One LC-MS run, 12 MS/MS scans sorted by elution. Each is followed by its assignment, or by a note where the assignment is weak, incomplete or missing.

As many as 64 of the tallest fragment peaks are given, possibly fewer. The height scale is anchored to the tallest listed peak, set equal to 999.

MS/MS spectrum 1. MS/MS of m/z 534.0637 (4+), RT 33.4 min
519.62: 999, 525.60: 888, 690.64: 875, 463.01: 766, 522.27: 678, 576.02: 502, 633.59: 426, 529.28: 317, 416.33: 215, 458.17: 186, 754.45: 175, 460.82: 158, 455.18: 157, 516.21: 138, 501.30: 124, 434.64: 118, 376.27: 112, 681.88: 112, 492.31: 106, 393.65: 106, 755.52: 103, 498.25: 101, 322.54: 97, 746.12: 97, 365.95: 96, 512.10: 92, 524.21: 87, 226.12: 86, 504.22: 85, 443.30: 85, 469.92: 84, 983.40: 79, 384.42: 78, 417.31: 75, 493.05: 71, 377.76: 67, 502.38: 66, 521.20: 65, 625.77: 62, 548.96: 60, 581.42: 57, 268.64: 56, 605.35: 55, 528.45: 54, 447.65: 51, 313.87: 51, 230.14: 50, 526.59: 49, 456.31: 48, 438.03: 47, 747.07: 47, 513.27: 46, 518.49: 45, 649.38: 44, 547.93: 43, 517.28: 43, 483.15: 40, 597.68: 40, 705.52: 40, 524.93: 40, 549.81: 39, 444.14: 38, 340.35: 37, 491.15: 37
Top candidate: (+229.16)-WLPQNDLLGHPK(+229.16)TR
Confidence in the match: leaning, 75%
Other possibilities: (+229.16)-WIPQNDLLGHPK(+229.16)TR [doubtful, 20%]
I/L variants: identical fragment masses.
Measured neutral mass: 2132.226 Da
Fragment matches (top candidate): 519.62 -> y7^2+, 690.64 -> y10^2+, 463.01 -> y6^2+, 576.02 -> y8^2+, 633.59 -> y3 or y9^2+, 529.28 -> b2, 416.33 -> b1, 754.45 -> b4 or y11^2+, 460.82 -> y10^3+, 501.30 -> a2, 434.64 -> y5^2+ or b5^2+, 492.31 -> b6^2+, 365.95 -> y4^2+, 983.40 -> b6, 417.31 -> b1 iso1, 548.96 -> b7^2+, 605.35 -> b8^2+

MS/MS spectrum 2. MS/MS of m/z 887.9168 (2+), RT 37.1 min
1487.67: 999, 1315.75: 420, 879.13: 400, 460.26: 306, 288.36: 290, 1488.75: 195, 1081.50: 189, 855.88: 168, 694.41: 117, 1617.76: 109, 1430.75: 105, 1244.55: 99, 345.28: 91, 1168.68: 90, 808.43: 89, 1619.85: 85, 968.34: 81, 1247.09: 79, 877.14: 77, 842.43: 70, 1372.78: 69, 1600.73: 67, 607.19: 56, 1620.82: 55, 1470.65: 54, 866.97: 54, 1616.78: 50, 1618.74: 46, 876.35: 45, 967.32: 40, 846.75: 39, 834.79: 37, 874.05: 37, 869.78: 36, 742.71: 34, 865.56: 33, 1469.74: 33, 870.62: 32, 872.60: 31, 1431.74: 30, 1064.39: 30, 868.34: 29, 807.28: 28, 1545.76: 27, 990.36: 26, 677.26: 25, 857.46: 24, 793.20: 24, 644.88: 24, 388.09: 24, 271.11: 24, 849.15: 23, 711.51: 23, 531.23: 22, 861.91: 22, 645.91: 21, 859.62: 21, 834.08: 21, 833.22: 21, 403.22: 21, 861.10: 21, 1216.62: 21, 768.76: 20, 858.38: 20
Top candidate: (+229.16)-DDFSNC(+57.02)LYQDLR
Confidence in the match: confident, 99%
Mods: a TMT 6/10/11-plex tag on the N-terminus and carbamidomethylation on C6
Elemental formula: C73[13C]4H116N19[15N]O26S
Theoretical neutral mass: 1773.8195 Da
Explained intensity: 70%
Bonds covered: 9 of 11
Taxon: Mus musculus
Measured neutral mass: 1773.819 Da
Fragment matches: 1487.67 -> b10, 1315.75 -> y10, 879.13 -> precursor-H2O^2+, 460.26 -> b2, 288.36 -> y2, 1488.75 -> b10 iso1, 1081.50 -> y8 or b7, 694.41 -> y5 or b4, 1430.75 -> y11, 1244.55 -> b8, 345.28 -> b1, 1168.68 -> y9, 808.43 -> b5, 968.34 -> b6, 1372.78 -> b9, 1600.73 -> b11, 607.19 -> b3, 1470.65 -> b10-NH3, 1469.74 -> b10-H2O, 1431.74 -> y11 iso1, 531.23 -> y4, 403.22 -> y3, 1216.62 -> a8

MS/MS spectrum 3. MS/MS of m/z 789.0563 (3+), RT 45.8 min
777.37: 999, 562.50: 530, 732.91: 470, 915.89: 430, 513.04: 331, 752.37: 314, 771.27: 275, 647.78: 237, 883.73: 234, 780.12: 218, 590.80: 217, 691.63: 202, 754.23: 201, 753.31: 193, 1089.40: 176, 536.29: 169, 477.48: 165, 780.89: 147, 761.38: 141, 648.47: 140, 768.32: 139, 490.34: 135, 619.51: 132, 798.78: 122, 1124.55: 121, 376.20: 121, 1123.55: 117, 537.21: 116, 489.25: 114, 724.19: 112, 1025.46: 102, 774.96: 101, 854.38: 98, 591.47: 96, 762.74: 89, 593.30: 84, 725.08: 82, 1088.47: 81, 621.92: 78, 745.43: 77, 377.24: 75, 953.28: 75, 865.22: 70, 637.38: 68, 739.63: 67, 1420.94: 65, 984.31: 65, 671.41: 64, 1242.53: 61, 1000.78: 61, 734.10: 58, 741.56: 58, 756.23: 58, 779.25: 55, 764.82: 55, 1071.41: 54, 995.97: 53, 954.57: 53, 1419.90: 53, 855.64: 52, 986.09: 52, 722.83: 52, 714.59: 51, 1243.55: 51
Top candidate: (+229.16)-GAFDAYVAVGGGSTMDTC(+57.02)K(+229.16)
Confidence in the match: confident, 99%
Mods: a TMT 6/10/11-plex tag on the N-terminus, carbamidomethylation on C18 and a TMT 6/10/11-plex tag on K19
Elemental formula: C96[13C]8H163N23[15N]2O33S2
Theoretical neutral mass: 2364.1496 Da
Explained intensity: 49%
Bonds covered: 10 of 18
Taxon: Mus musculus
Measured neutral mass: 2364.147 Da
Fragment matches: 562.50 -> b9^2+, 732.91 -> b14-H2O^2+, 915.89 -> b17^2+, 513.04 -> b8^2+, 752.37 -> y4, 647.78 -> b12^2+, 883.73 -> y5, 590.80 -> b10^2+, 691.63 -> b13^2+ or b5, 753.31 -> y4 iso1, 536.29 -> y2, 477.48 -> a3 or b7^2+, 619.51 -> b11^2+ or y3-H2O, 798.78 -> b15-H2O^2+, 376.20 -> y1, 1123.55 -> b9, 854.38 -> b6, 593.30 -> y9^2+, 621.92 -> y10^2+, 637.38 -> y3, 671.41 -> y11^2+, 1242.53 -> y10, 1071.41 -> y7, 1243.55 -> y10 iso1

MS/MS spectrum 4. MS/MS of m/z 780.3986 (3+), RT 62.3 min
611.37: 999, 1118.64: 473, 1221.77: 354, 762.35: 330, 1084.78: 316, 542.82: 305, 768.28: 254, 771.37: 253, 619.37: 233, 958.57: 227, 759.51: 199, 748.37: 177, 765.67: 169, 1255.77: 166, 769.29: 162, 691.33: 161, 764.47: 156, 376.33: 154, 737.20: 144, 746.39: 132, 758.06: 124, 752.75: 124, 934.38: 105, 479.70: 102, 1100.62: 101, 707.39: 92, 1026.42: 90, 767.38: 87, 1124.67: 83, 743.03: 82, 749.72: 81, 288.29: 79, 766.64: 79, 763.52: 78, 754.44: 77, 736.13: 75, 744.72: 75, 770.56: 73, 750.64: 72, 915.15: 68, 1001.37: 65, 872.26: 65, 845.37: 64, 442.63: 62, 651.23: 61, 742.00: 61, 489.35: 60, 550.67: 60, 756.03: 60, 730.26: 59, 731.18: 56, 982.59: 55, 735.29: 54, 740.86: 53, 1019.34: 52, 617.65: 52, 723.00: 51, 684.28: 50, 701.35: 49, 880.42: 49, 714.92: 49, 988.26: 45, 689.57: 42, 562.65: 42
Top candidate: (+229.16)-EMQQWSVPPFPVSGHDIR
Confidence in the match: fairly confident, 90%
Mods: a TMT 6/10/11-plex tag on the N-terminus
Elemental formula: C103[13C]4H160N27[15N]O29S
Theoretical neutral mass: 2338.1731 Da
Explained intensity: 29%
Bonds covered: 7 of 17
Taxon: Mus musculus
Measured neutral mass: 2338.174 Da
Fragment matches: 611.37 -> y11^2+, 1118.64 -> b7, 1221.77 -> y11, 746.39 -> b4, 1100.62 -> b7-H2O, 1026.42 -> b16^2+, 1124.67 -> y10, 288.29 -> y2, 872.26 -> b13^2+, 684.28 -> y6, 880.42 -> y8

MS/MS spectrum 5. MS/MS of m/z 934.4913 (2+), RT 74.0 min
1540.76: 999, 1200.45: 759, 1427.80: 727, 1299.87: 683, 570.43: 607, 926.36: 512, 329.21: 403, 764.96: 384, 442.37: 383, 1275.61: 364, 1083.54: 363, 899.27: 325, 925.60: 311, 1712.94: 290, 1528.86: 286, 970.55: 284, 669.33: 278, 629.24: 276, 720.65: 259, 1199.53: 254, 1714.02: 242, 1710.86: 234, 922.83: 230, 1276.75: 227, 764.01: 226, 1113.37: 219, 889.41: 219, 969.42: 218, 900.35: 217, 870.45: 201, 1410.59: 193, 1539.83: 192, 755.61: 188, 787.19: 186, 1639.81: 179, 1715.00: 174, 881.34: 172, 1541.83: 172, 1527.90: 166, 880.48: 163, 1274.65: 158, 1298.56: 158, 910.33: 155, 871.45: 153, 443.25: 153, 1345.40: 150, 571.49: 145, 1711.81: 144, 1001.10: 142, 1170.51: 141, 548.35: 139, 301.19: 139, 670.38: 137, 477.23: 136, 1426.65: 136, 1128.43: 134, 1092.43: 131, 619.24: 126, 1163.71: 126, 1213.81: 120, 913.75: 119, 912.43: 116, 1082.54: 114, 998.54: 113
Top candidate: (+229.16)-VIQVSNVLSFC(+57.02)GC(+57.02)R
Confidence in the match: confident, 99%
Mods: a TMT 6/10/11-plex tag on the N-terminus, carbamidomethylation on C11 and carbamidomethylation on C13
Elemental formula: C77[13C]4H135N22[15N]O23S2
Theoretical neutral mass: 1866.9647 Da
Explained intensity: 32%
Bonds covered: 7 of 13
Taxon: Mus musculus
Measured neutral mass: 1866.968 Da
Fragment matches: 570.43 -> b3, 926.36 -> precursor-NH3^2+, 329.21 -> b1, 442.37 -> b2, 899.27 -> y7, 925.60 -> precursor-H2O^2+, 669.33 -> b4, 1199.53 -> y10, 969.42 -> b7, 900.35 -> y7 iso1, 870.45 -> b6, 1539.83 -> y13, 881.34 -> y7-H2O, 1298.56 -> y11, 443.25 -> b2 iso1, 571.49 -> b3 iso1, 301.19 -> a1, 670.38 -> b4 iso1, 1426.65 -> y12, 1082.54 -> b8, 998.54 -> y8

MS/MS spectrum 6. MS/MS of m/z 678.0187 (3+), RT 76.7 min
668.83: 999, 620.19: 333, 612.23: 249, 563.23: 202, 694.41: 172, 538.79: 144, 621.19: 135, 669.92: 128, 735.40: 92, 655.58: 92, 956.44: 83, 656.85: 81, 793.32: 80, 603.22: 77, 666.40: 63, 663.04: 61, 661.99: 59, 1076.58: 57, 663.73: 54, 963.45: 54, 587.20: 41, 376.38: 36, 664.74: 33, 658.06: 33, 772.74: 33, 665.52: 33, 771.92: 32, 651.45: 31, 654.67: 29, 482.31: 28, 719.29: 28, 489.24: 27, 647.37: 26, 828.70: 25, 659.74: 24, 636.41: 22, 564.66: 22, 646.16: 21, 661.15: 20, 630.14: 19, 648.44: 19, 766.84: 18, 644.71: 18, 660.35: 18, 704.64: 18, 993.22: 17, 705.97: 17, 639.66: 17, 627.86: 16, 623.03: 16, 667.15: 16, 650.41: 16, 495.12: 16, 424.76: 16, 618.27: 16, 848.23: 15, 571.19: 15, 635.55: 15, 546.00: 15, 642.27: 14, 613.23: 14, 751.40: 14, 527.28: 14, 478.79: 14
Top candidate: (+229.16)-NVYLEDIYVMPQYR
Confidence in the match: confident, 99%
Mods: a TMT 6/10/11-plex tag on the N-terminus
Elemental formula: C91[13C]4H143N20[15N]O26S
Theoretical neutral mass: 2031.0338 Da
Explained intensity: 30%
Bonds covered: 6 of 13
Taxon: Mus musculus
Measured neutral mass: 2031.034 Da
Fragment matches: 620.19 -> b8^2+, 563.23 -> y4, 694.41 -> y5, 538.79 -> b7^2+, 735.40 -> b10^2+, 956.44 -> y7, 793.32 -> y6, 1076.58 -> b7, 963.45 -> b6, 719.29 -> b4

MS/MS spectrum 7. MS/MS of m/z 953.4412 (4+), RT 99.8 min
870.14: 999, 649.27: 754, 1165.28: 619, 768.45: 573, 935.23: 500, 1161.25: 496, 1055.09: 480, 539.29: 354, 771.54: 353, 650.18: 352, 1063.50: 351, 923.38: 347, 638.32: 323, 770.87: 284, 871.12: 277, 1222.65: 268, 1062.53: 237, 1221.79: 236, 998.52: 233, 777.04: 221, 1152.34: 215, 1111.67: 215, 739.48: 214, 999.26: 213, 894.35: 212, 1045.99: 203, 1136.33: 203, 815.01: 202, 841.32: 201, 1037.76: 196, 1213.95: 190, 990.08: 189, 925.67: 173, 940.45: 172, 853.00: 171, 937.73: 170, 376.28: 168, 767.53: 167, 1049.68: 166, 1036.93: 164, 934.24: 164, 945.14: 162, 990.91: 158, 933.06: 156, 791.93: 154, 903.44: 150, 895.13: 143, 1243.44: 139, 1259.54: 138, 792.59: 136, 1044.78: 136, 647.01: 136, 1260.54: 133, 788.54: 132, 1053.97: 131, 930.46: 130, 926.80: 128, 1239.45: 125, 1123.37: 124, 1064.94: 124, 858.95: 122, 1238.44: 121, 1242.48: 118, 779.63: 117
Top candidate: (+229.16)-QAGYPFTEDMNGFQQEGFGWMDM(+15.99)TVHQGK(+229.16)
Confidence in the match: leaning, 65%
Other possibilities: (+229.16)-QAGYPFTEDMNGFQQEGFGWM(+15.99)DMTVHQGK(+229.16) [doubtful, 35%]
Too few site-determining ions to place the modification firmly.
Taxon: Mus musculus
Measured neutral mass: 3809.736 Da
Fragment matches (top candidate): 870.14 -> y13^2+, 649.27 -> b4, 1055.09 -> y25^3+, 650.18 -> b4 iso1, 1062.53 -> y16^2+, 1221.79 -> y19^2+, 998.52 -> y15^2+, 777.04 -> y18^3+, 739.48 -> y10^2+, 1136.33 -> y17^2+, 815.01 -> y19^3+, 376.28 -> y1, 1036.93 -> b16^2+, 1123.37 -> b8, 1238.44 -> b9

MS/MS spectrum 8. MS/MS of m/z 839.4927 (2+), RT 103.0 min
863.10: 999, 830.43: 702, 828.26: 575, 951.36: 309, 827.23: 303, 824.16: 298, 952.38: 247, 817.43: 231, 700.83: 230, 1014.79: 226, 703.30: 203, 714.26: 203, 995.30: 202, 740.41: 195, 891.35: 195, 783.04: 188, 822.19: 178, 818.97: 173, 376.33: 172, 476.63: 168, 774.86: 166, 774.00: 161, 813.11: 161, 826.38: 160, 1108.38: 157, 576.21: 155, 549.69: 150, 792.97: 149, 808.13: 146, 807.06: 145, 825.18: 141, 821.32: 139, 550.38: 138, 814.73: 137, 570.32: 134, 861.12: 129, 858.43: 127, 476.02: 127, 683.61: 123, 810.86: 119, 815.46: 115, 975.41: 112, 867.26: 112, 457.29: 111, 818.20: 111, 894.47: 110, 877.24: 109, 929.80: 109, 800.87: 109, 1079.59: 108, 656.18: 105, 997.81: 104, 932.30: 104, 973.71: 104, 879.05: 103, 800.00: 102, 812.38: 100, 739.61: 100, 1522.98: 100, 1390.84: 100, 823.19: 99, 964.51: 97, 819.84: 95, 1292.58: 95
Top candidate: (+229.16)-GVAILTSYINELR
Confidence in the match: fairly confident, 90%
Mods: a TMT 6/10/11-plex tag on the N-terminus
Elemental formula: C73[13C]4H129N18[15N]O22
Theoretical neutral mass: 1676.9664 Da
Explained intensity: 12%
Bonds covered: 6 of 12
Taxon: Mus musculus
Measured neutral mass: 1676.971 Da
Fragment matches: 830.43 -> precursor-H2O^2+, 570.32 -> b4, 683.61 -> b5, 457.29 -> b3, 894.47 -> y7, 1390.84 -> b11, 1292.58 -> y11

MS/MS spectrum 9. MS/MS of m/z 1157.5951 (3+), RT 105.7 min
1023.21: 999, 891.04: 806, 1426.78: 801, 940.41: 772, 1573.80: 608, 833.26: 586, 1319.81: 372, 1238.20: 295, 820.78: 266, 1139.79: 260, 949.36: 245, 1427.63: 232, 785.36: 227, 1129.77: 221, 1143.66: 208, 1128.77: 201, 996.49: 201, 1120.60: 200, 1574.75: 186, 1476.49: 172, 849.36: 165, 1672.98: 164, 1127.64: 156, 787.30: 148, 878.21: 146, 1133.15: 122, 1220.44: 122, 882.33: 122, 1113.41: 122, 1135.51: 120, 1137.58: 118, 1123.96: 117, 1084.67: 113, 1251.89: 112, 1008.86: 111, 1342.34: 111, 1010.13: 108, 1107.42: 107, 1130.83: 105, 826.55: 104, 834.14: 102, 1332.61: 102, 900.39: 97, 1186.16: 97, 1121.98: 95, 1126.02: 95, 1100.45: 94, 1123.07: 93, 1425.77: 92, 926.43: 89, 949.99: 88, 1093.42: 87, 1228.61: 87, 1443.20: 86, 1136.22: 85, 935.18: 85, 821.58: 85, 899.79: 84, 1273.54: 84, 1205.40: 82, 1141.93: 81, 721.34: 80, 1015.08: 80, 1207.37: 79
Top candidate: (+229.16)-ELILEHQDAYQAGTVFPDAFYPSIC(+57.02)K(+229.16)
Confidence in the match: fairly confident, 90%
Mods: a TMT 6/10/11-plex tag on the N-terminus, carbamidomethylation on C25 and a TMT 6/10/11-plex tag on K26
Elemental formula: C154[13C]8H242N34[15N]2O46S
Theoretical neutral mass: 3469.7634 Da
Explained intensity: 41%
Bonds covered: 7 of 25
Taxon: Mus musculus
Measured neutral mass: 3469.763 Da
Fragment matches: 1023.21 -> b16^2+, 891.04 -> b14-H2O^2+, 1426.78 -> y10, 1573.80 -> y11, 1319.81 -> b21^2+, 1238.20 -> b20^2+, 1427.63 -> y10 iso1, 1143.66 -> y7, 996.49 -> y6, 1574.75 -> y11 iso1, 849.36 -> b13^2+, 1672.98 -> y12, 949.99 -> b15^2+

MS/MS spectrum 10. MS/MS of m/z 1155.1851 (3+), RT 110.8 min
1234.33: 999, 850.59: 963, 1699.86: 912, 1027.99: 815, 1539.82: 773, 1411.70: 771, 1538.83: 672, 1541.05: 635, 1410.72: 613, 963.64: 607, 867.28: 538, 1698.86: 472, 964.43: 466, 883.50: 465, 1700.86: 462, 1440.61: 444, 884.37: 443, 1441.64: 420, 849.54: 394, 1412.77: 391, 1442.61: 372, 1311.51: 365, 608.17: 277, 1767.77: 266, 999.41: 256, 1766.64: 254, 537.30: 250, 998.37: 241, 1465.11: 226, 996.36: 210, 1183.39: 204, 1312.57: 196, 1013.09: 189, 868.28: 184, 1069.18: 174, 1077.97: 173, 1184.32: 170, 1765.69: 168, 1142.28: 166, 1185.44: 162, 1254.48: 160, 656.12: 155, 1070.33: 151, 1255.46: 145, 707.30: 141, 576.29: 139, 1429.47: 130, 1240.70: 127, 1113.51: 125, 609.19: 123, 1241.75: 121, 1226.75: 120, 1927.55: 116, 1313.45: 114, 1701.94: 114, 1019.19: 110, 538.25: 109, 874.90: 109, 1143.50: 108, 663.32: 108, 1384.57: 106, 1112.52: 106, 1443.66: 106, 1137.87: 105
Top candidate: (+229.16)-QFASWFDEAVQC(+57.02)PDIGEANAMC(+57.02)VATC(+57.02)TR
Confidence in the match: confident, 99%
Mods: a TMT 6/10/11-plex tag on the N-terminus, carbamidomethylation on C12, carbamidomethylation on C22 and carbamidomethylation on C26
Elemental formula: C144[13C]4H224N39[15N]O48S4
Theoretical neutral mass: 3462.5304 Da
Explained intensity: 45%
Bonds covered: 17 of 27
Taxon: Mus musculus
Measured neutral mass: 3462.533 Da
Fragment matches: 1539.82 -> b11 iso1, 1538.83 -> b11, 1410.72 -> b10, 963.64 -> y17^2+, 867.28 -> y7, 1698.86 -> b12, 883.50 -> y16^2+, 1440.61 -> y13, 1441.64 -> y13 iso1, 849.54 -> b5, 1311.51 -> b9, 608.17 -> y5, 537.30 -> y4, 998.37 -> y8, 996.36 -> b6, 1183.39 -> y10, 1312.57 -> b9 iso1, 868.28 -> y7 iso1, 1184.32 -> y10 iso1, 1765.69 -> y16, 1254.48 -> y11, 1255.46 -> y11 iso1, 707.30 -> y6, 576.29 -> b3, 1240.70 -> b8, 609.19 -> y5 iso1, 1241.75 -> b8 iso1, 538.25 -> y4 iso1, 663.32 -> b4, 1112.52 -> y20^2+

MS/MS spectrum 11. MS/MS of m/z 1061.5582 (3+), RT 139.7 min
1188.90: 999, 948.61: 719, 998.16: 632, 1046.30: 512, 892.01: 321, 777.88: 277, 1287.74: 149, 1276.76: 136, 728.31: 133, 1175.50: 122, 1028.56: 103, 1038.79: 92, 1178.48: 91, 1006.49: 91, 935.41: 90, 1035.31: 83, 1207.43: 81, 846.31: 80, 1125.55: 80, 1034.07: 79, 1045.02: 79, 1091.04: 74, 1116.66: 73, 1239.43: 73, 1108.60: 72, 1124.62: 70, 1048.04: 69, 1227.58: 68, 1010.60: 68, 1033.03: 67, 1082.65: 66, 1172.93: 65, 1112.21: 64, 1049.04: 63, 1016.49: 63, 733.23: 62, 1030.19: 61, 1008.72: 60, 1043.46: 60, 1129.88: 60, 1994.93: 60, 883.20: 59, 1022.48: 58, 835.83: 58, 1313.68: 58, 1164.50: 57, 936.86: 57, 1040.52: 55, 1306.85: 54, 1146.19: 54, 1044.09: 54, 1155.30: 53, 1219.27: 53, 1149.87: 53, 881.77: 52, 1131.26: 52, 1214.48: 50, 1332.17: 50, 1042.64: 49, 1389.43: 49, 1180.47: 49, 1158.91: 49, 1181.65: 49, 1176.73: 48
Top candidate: (+229.16)-ENEDGPQNTVAAVDLLVPGVGELFGGSLR
Confidence in the match: fairly confident, 90%
Mods: a TMT 6/10/11-plex tag on the N-terminus
Elemental formula: C136[13C]4H225N36[15N]O47
Theoretical neutral mass: 3181.6458 Da
Explained intensity: 56%
Bonds covered: 10 of 28
Taxon: Mus musculus
Measured neutral mass: 3181.653 Da
Fragment matches: 1188.90 -> y12, 948.61 -> b16^2+, 998.16 -> b17^2+, 1046.30 -> b18^2+, 892.01 -> b15^2+, 777.88 -> b13^2+, 1287.74 -> y13, 728.31 -> b12^2+, 935.41 -> y9, 1035.31 -> y21^2+, 1124.62 -> b20^2+, 1016.49 -> y10-H2O, 1994.93 -> b17, 1313.68 -> b10, 1214.48 -> b9

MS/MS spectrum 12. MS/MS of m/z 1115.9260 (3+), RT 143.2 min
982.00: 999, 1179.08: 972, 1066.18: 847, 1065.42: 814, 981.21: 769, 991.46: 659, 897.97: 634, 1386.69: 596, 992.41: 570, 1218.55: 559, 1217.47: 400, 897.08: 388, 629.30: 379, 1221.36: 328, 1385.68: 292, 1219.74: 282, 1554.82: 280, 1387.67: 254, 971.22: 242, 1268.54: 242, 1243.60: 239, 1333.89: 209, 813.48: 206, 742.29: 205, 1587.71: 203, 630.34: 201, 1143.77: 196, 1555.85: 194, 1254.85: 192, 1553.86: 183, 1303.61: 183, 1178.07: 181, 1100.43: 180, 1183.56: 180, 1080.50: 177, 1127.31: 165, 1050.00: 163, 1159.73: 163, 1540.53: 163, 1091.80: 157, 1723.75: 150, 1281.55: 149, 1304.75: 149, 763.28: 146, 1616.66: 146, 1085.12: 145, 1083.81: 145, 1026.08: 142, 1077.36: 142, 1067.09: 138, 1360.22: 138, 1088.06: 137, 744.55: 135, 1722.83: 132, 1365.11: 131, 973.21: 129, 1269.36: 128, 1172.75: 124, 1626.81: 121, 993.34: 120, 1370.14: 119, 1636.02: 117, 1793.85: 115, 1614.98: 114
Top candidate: (+229.16)-EFLAATEPEPAPAPAPEEWLDILGNGLLR
Confidence in the match: fairly confident, 90%
Mods: a TMT 6/10/11-plex tag on the N-terminus
Elemental formula: C151[13C]4H238N35[15N]O46
Theoretical neutral mass: 3344.7495 Da
Explained intensity: 24%
Bonds covered: 5 of 28
Taxon: Mus musculus
Measured neutral mass: 3344.756 Da
Fragment matches: 1065.42 -> y20^2+, 981.21 -> y18^2+, 991.46 -> b7, 1217.47 -> b9, 897.08 -> y16^2+, 629.30 -> y6, 1385.68 -> b11, 630.34 -> y6 iso1, 1553.86 -> b13, 1178.07 -> y22^2+

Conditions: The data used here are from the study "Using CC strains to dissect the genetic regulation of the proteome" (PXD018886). The sample was obtained from Mus musculus. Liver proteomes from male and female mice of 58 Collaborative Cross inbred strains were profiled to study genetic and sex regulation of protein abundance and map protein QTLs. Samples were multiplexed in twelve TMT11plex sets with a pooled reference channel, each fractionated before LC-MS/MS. Conditions of this sample: material: liver; strain: Collaborative Cross inbred strains (mixed); mixed: 10 Collaborative Cross mice of both sexes plus pooled reference channel. The peptides come from proteins digested with trypsin. Fragmentation was carried out by CID, with Orbitrap Fusion Lumos as the instrument. The fragment scans are low resolution (about ±0.5 m/z).